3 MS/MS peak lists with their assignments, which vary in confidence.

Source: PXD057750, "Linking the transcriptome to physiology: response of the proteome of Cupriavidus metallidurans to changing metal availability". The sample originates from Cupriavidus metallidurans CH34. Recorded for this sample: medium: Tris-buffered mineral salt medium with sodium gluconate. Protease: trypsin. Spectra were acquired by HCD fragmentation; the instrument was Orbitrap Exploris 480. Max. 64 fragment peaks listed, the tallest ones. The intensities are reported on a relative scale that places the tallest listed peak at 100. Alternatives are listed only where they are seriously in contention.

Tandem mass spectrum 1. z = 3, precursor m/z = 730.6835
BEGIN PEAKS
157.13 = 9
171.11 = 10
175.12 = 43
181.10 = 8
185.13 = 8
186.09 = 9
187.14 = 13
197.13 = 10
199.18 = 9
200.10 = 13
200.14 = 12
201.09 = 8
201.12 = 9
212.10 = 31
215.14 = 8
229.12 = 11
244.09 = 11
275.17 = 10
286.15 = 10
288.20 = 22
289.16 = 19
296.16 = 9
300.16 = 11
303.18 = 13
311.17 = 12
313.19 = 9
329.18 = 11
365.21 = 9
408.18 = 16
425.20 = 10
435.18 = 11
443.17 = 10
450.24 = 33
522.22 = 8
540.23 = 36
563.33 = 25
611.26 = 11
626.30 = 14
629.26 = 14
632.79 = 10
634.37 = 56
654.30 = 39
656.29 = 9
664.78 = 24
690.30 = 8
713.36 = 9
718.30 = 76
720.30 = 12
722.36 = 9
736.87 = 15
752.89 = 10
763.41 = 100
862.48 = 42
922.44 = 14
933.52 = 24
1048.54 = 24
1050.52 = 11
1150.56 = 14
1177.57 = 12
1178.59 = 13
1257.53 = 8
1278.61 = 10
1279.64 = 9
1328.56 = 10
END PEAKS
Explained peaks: {"y1+ +R": 175.12, "y2+ +Q": 303.18, "y3+ +F": 450.24, "y4+ +L": 563.33, "y5+ +A": 634.37, "y6+ +E": 763.41, "y7+ +V": 862.48, "y8+ +A": 933.52, "y9+ +D": 1048.54, "y10+ +E": 1177.57, "y11+ +T": 1278.61, "y13++ +PP": 736.87, "b3+ +M(+15.99)MR": 435.18, "b6+ +PGE": 718.30, "b7++ +P": 408.18, "b11+": 1257.53, "b11++": 629.26, "b12+ +A": 1328.56, "b12++": 664.78, "y2-NH3+": 286.15, "b6-CH4SO+": 654.30, "a6+": 690.30, "internal AL-CO": 157.13, "internal AV": 171.11, "internal AL": 185.13, "internal EA": 201.09, "internal VE-CO": 201.12, "internal VE": 229.12, "internal PPT": 296.16, "internal AVE": 300.16, "internal EPPT": 425.20, "internal PTED": 443.17, "internal PPTED": 540.23, "internal PPTEDA": 611.26}
Candidate: M(+15.99)MRPGEPPTEDAVEALFQR [tentative, 60%]; or MM(+15.99)RPGEPPTEDAVEALFQR [speculative, 35%]
Positional isomers that this scan does not fully resolve.
Source protein: DNA-directed RNA polymerase subunit beta (rpoB, Q1LI20); Protein's organism: Cupriavidus metallidurans

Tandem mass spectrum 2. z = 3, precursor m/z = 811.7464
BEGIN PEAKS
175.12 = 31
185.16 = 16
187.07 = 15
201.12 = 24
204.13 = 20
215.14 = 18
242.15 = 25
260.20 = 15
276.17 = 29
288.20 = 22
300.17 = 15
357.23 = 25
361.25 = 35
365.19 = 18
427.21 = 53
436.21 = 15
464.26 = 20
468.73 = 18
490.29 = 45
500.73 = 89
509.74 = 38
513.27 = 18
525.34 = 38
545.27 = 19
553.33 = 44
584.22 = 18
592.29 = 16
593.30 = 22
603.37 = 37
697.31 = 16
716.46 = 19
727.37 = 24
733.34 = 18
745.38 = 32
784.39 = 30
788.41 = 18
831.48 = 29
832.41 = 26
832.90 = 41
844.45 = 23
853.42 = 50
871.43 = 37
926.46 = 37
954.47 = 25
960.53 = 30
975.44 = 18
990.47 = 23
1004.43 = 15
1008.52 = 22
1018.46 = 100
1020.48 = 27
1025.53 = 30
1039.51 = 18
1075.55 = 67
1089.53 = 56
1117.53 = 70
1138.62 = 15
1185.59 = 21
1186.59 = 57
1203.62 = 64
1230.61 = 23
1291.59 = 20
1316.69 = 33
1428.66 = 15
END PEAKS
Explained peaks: {"y2+ +IK": 260.20, "y3+ +T": 361.25, "y4+ +E": 490.29, "y5+ +L": 603.37, "y6+ +I": 716.46, "y7+ +D": 831.48, "y8+ +E": 960.53, "y9+ +D": 1075.55, "y10+ +Q": 1203.62, "y11+ +L": 1316.69, "y18++": 990.47, "b2+ +LS": 201.12, "b3+ +R": 357.23, "b7+": 727.37, "b8+ +G": 784.39, "b9+ +S": 871.43, "b9++": 436.21, "b10+ +M(+15.99)": 1018.46, "b10++": 509.74, "b11+ +V": 1117.53, "b12+ +L": 1230.61, "y10-H2O+": 1185.59, "y10-NH3+": 1186.59, "y10-H2O++": 593.30, "b9-H2O+": 853.42, "b9-H2O++": 427.21, "b10-CH4SO+": 954.47, "b10-H2O++": 500.73, "a11+": 1089.53, "internal GE": 187.07, "internal TI": 215.14, "internal LQ": 242.15}
Candidate: LSRPSGEGSM(+15.99)VLQDEDILETIK [firm, 99%]
Elemental formula: C102H173N27O39S; Precursor error: +2.8 ppm; Bond coverage: 17 of 21; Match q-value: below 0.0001; Source protein: DNA-directed RNA polymerase subunit beta (rpoB, Q1LI20); Protein's organism: Cupriavidus metallidurans; Order taken from the database: L1-S2, S5-E7, I21-K22
Another precursor seems to contribute: GAHVVVGTSGLTDDDYVEIDAAAR, 3+, precursor 811.06. Ions: y1+ 175.12, b4+ 365.19, b5+ 464.26, y7+ 745.38, y8+ 844.45

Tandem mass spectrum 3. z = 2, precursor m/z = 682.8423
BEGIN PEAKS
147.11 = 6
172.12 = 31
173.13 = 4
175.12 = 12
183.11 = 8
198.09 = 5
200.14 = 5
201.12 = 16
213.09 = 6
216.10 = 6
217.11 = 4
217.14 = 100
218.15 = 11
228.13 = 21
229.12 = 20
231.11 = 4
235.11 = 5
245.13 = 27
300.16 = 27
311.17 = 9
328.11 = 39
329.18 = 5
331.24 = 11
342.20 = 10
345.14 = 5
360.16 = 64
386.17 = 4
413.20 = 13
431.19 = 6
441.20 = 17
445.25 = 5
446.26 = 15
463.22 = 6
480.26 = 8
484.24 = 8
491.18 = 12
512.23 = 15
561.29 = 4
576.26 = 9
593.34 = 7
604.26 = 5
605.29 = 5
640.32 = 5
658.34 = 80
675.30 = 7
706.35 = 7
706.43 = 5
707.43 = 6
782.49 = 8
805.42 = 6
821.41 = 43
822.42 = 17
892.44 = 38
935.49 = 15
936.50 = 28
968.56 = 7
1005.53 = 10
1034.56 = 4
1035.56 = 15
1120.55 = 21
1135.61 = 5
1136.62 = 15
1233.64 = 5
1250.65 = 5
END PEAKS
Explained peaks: {"y1+ +K": 147.11, "y2+ +A": 218.15, "y3+ +I": 331.24, "y4+ +D": 446.26, "y5+ +D": 561.29, "y6+ +P": 658.34, "y7+ +Y": 821.41, "y8+ +A": 892.44, "y9+ +L": 1005.53, "y10+ +D": 1120.55, "y11+ +L": 1233.64, "b2+ +ML": 245.13, "b3+ +D": 360.16, "y2-H2O+": 200.14, "y2-NH3+": 201.12, "y6-H2O+": 640.32, "a2+": 217.14, "internal PD": 213.09, "internal AY": 235.11, "internal DLA": 300.16, "internal PDD": 328.11, "internal LDL": 342.20, "internal PDDI": 441.20, "internal LAYP": 445.25, "internal DLAY": 463.22, "internal YPDD": 491.18, "internal PDDIA": 512.23}
Candidate: MLDLAYPDDIAK [firm, 99%]
Elemental formula: C61H97N13O20S; Precursor error: +0.5 ppm; Bond coverage: 11 of 11; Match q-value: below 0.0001; Source protein: DNA-directed RNA polymerase subunit beta (rpoB, Q1LI20); Protein's organism: Cupriavidus metallidurans; Order taken from the database: none
Another precursor seems to contribute: INTVNDLIAYAR, 2+, precursor 681.87. Ions: y1+ 175.12, b2+ 228.13, b3+ 329.18, y4+ 480.26, y5+ 593.34, y8+ 935.49, y9+ 1034.56, y10+ 1135.61